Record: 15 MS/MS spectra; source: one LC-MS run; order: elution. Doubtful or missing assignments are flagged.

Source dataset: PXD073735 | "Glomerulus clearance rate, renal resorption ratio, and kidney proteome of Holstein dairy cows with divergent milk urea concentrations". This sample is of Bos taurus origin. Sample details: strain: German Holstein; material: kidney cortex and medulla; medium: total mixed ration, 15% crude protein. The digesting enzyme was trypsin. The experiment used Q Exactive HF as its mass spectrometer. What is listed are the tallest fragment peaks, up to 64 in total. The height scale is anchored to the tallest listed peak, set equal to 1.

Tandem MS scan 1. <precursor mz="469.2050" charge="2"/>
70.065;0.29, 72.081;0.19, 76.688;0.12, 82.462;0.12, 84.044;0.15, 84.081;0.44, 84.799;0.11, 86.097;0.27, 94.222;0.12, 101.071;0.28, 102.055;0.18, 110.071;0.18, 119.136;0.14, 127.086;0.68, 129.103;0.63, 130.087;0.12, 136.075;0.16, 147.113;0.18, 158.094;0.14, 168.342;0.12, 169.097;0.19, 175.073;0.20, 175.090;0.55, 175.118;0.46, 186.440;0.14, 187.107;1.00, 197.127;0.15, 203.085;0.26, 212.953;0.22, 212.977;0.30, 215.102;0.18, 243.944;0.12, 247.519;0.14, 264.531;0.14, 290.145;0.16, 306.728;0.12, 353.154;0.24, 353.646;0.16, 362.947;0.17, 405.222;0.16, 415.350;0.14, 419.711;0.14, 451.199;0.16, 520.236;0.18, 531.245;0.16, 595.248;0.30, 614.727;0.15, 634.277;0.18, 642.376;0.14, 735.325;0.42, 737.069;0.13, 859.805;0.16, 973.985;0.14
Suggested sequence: AMTNTEDR
Chance of being right: 90%
What each peak is: E-H2O immonium = 84.044 | E immonium = 102.055 | y1-NH3 = 158.094 | a2 = 175.090 | y1 = 175.118 | b2 = 203.085 | y2 = 290.145 | y4 = 520.236 | y5 = 634.277 | y6 = 735.325

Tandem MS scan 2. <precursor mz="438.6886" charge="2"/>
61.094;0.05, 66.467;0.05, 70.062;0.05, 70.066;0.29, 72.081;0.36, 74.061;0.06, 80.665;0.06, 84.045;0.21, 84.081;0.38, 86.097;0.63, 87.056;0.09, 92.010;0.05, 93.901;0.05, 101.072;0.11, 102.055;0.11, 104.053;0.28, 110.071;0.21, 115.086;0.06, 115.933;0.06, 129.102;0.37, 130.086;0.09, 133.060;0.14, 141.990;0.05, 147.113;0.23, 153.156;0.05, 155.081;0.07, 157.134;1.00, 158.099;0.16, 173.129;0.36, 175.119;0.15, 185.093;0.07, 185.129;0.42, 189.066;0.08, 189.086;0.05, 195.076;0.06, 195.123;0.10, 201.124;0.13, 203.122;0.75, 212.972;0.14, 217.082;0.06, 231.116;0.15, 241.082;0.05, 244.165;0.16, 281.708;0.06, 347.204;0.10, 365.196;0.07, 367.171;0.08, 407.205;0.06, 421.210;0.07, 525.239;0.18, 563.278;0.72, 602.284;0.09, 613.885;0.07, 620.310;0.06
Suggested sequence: no confident match

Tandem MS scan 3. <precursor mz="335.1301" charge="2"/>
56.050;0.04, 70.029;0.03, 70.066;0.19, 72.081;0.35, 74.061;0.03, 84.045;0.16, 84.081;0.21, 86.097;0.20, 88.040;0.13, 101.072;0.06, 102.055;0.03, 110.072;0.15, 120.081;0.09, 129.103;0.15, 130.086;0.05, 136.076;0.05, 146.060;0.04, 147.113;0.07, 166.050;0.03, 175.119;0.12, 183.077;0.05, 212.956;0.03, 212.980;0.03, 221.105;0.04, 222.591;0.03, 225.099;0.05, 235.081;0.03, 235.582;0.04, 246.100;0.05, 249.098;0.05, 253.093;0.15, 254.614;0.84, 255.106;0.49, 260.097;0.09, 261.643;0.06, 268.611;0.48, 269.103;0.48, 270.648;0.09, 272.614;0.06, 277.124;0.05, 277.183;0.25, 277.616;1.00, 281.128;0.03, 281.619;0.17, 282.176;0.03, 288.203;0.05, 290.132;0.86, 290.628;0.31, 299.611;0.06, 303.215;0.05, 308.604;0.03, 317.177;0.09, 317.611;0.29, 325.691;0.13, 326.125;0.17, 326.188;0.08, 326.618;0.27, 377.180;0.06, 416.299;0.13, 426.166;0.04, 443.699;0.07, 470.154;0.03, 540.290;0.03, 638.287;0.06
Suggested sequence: not identified

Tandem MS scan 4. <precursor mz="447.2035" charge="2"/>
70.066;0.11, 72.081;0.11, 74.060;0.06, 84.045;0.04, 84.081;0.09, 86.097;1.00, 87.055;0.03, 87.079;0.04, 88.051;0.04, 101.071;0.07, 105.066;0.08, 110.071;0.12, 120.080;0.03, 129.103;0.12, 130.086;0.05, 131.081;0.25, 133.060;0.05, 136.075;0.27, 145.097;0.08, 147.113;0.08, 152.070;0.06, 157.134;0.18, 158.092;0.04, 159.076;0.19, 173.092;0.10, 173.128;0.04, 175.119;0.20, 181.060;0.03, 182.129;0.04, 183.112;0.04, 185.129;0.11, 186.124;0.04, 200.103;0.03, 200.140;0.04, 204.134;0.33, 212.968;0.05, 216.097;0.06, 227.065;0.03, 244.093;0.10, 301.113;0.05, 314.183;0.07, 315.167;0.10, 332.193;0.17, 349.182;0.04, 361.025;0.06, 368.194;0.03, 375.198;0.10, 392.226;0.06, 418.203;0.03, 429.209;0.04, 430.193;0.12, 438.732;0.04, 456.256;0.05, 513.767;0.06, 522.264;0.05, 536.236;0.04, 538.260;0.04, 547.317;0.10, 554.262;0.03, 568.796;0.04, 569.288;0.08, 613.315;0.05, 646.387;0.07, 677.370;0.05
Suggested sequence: no peptide assigned

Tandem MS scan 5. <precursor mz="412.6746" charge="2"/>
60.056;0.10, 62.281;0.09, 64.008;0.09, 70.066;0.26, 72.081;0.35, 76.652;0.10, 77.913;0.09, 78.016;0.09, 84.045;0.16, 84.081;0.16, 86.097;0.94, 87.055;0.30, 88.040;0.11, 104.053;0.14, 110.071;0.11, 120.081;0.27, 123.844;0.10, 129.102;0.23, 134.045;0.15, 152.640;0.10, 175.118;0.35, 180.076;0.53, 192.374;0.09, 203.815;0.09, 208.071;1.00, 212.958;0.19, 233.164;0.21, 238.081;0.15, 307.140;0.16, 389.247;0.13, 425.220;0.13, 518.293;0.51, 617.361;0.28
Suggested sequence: no peptide assigned

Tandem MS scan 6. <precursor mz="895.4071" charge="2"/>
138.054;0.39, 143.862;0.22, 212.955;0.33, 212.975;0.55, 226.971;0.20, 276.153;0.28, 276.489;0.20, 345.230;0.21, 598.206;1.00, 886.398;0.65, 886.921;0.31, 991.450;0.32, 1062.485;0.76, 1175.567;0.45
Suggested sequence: QGEDNALAQDTEELEK
Chance of being right: 90%
What each peak is: y2 = 276.153 | b6-NH3 = 598.206 | precursor-H2O^2 = 886.398 | y8 = 991.450 | y9 = 1062.485 | y10 = 1175.567

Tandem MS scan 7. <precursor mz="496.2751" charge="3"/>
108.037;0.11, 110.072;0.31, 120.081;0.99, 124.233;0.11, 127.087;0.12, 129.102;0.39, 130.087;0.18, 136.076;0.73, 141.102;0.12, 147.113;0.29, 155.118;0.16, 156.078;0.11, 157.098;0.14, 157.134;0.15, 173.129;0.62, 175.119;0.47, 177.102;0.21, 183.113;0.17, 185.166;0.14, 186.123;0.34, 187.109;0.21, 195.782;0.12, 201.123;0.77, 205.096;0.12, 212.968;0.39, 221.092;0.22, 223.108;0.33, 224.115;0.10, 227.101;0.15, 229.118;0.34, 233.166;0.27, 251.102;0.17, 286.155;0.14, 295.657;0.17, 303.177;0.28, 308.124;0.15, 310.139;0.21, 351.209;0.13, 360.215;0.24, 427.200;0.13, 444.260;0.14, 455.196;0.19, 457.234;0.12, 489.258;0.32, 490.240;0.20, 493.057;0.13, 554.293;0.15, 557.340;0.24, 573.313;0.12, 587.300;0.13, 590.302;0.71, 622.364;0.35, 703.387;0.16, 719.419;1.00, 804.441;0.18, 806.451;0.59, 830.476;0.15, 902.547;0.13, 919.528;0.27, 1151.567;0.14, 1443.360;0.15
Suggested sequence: VTLPC[Propionamide]RRLC[Propionamide]QR
Chance of being right: 65%
Runners-up: something else - 35%
What each peak is: a2 = 173.129 | y1 = 175.119 | b2-H2O = 183.113 | b2 = 201.123 | y2-NH3 = 286.155 | y4^2 = 295.657 | y2 = 303.177 | y8^2 = 587.300 | y4 = 590.302

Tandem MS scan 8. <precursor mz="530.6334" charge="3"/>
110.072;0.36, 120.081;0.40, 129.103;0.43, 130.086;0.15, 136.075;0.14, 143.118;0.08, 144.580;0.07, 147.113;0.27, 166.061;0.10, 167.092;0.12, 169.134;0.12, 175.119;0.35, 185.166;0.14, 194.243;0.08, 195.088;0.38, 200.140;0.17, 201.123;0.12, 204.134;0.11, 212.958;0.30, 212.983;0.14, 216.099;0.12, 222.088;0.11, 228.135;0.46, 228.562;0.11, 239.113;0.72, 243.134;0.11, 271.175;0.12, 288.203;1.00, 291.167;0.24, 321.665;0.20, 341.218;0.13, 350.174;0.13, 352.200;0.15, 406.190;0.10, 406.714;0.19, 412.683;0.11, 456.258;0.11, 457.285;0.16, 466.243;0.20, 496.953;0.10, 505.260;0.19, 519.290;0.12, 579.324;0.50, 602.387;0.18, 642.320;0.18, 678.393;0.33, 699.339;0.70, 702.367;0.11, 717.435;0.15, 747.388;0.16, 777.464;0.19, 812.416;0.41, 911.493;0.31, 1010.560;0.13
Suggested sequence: unidentified

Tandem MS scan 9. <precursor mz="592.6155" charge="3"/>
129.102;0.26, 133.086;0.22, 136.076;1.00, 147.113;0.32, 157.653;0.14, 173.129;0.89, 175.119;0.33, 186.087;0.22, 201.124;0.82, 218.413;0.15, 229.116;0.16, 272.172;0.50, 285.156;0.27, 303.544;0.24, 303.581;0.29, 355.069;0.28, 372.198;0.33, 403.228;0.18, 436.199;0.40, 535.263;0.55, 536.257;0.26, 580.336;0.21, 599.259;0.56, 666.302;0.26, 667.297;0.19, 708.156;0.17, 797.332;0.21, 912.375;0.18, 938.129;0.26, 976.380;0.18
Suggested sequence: no peptide assigned

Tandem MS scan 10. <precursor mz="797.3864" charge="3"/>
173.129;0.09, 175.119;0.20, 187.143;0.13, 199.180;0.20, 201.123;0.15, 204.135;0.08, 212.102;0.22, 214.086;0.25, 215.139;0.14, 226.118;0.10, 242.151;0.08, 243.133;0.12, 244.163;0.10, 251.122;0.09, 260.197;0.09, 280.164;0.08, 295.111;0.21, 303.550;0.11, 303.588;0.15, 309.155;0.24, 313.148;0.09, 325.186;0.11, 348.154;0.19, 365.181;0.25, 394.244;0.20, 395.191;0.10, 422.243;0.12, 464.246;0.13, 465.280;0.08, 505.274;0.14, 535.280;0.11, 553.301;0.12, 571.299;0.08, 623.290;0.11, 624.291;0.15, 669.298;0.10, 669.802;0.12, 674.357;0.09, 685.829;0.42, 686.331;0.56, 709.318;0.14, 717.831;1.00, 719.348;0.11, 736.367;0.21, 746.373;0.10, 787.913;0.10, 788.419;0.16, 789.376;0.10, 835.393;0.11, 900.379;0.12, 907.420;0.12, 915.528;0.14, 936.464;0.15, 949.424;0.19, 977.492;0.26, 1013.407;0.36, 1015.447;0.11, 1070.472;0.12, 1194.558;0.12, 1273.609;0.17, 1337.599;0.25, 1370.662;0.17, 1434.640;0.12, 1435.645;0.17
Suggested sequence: no confident match

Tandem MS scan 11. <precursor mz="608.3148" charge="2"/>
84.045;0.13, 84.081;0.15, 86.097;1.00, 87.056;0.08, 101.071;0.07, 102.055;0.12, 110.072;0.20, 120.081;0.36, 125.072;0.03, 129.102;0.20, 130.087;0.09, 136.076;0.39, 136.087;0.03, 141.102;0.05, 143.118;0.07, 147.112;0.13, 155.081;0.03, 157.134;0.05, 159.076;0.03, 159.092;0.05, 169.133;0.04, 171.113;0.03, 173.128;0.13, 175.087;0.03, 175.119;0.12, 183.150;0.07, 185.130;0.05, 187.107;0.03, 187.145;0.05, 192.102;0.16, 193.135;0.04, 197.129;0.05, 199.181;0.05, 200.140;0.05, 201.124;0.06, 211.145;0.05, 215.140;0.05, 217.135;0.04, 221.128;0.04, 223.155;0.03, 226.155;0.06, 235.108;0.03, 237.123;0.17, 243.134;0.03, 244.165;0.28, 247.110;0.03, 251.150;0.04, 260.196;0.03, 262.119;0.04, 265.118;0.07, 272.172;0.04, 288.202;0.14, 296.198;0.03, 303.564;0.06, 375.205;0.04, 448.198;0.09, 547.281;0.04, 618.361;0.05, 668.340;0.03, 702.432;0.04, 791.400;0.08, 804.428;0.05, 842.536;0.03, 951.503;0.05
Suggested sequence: YTFWNFIPK
Chance of being right: 75%
Runners-up: something else - 25%
What each peak is: K-NH3 immonium = 84.081 | L/I immonium = 86.097 | N immonium = 87.056 | F immonium = 120.081 | y1-H2O = 129.102 | y1-NH3 = 130.087 | Y immonium = 136.076 | y1 = 147.112 | W immonium = 159.092 | internal-IP-CO = 183.150 | internal-IP = 211.145 | y2-H2O = 226.155 | a2 = 237.123 | y2 = 244.165 | b2-H2O = 247.110 | internal-NF = 262.119 | b2 = 265.118 | internal-NFI = 375.205 | internal-FWN = 448.198 | y5 = 618.361 | y6 = 804.428 | y7 = 951.503

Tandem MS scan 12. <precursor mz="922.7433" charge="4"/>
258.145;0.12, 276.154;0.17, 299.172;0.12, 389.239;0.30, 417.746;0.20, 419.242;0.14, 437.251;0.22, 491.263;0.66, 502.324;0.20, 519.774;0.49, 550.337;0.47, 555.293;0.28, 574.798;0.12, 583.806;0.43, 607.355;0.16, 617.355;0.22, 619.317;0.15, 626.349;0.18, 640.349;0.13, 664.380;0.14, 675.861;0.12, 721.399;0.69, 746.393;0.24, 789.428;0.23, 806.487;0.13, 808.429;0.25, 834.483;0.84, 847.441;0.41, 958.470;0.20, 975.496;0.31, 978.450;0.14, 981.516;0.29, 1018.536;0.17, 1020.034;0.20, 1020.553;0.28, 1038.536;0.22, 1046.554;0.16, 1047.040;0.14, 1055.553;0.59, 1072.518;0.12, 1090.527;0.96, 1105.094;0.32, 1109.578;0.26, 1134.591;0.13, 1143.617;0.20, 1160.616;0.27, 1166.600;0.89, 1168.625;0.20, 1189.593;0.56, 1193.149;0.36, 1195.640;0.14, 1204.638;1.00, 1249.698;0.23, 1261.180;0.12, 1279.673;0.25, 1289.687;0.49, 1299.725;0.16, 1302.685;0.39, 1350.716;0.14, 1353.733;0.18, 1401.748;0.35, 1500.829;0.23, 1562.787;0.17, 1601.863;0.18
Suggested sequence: not identified
Seems to contain ions of: HVTVIGGGLM[Oxidation]GAGIAQVAAATGHTVVLVDQTEDILEK [z=4] - y2 = 276.154 | y3 = 389.239 | b4 = 437.251 | y4 = 502.324 | b5 = 550.337 | b6 = 607.355 | b7 = 664.380 | b8 = 721.399 | y6 = 746.393 | b9 = 834.483 | y7 = 847.441 | y8 = 975.496 | b10 = 981.516 | b11 = 1038.536 | y9 = 1090.527 | b12 = 1109.578 | b13 = 1166.600 | y10 = 1189.593 | y11 = 1302.685 | b15 = 1350.716 | y12 = 1401.748 | y14 = 1601.863

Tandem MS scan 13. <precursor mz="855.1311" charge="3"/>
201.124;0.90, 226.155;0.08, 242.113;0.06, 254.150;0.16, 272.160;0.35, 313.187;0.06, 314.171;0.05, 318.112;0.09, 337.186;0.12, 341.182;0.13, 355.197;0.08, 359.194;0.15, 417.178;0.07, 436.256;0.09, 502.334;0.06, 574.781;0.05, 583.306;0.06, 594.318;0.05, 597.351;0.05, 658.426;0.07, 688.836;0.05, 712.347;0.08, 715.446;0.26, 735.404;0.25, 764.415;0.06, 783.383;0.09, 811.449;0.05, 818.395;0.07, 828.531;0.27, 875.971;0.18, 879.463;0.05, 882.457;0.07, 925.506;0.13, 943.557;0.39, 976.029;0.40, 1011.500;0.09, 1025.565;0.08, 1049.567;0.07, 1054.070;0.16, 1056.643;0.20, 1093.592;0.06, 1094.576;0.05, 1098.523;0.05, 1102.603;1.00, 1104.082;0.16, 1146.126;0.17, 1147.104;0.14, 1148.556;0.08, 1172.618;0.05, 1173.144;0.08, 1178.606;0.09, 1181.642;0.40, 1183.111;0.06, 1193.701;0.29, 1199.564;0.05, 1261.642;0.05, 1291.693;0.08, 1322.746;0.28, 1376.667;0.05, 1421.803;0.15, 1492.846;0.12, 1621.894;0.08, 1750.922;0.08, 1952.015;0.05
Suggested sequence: no confident match

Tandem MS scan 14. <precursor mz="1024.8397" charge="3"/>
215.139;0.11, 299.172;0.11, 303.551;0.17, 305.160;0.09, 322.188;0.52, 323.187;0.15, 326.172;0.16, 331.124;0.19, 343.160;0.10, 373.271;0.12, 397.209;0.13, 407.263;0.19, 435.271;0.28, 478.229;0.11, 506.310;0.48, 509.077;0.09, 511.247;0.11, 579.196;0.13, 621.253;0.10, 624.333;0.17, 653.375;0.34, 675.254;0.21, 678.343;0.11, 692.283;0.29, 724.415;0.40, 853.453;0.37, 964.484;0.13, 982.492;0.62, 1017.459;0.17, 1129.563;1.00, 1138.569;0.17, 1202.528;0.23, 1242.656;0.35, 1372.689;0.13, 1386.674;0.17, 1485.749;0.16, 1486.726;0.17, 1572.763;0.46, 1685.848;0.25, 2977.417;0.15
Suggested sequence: no peptide assigned
Seems to contain ions of: LDNYDAPDIANIAISNELFEEAFAIFR [z=3] - y2 = 322.188 | b3 = 343.160 | y3 = 435.271 | y4 = 506.310 | b5 = 621.253 | y5 = 653.375 | y6 = 724.415 | y7 = 853.453 | b9 = 1017.459 | y9 = 1129.563 | b11 = 1202.528 | y10 = 1242.656 | y13 = 1572.763 | y14 = 1685.848

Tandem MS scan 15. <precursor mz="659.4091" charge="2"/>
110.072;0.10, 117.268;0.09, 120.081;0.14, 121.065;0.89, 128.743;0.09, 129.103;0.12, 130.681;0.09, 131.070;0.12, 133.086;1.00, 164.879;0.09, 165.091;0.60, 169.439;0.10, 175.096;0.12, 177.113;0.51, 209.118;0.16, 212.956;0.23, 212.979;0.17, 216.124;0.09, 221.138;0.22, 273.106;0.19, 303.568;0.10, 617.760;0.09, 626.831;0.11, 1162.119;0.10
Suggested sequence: not identified